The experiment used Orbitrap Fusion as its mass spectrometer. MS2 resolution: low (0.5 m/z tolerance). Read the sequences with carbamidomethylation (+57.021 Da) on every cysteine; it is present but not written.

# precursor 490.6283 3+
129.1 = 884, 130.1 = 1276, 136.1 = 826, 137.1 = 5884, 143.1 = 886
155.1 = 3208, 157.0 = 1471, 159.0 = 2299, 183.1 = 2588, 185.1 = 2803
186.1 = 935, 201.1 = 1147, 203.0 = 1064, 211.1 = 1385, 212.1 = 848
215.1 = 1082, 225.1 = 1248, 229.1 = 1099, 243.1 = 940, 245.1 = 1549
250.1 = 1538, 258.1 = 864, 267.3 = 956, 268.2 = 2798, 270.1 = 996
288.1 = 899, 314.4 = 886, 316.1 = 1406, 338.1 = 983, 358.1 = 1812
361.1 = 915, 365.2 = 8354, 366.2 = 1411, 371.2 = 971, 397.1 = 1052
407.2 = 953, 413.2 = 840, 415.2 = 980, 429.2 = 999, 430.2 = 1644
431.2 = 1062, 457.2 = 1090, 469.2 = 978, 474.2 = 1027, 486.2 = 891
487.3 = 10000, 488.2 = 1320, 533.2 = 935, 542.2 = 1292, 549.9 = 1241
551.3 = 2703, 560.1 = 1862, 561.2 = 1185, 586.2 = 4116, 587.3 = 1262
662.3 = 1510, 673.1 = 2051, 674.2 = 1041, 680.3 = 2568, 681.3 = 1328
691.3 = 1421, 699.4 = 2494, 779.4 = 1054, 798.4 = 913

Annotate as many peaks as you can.
y1-H2O at 137.1, y1 at 155.1, imm W at 159.0, b2 at 250.1, y2 at 268.2, y3 at 365.2, y3 13C at 366.2, b4-H2O at 474.2, y4-H2O at 533.2, y4 at 551.3, y5-H2O at 662.3, y5 at 680.3, y5 13C at 681.3, b6 at 691.3, y6 at 779.4

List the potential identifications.
LK(+8.01)LEQAVEWPLK(+8.01) (prob. 99%)

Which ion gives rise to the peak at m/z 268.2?
m/z 268.2: y2, the last 2 residues (LK), charge 1+.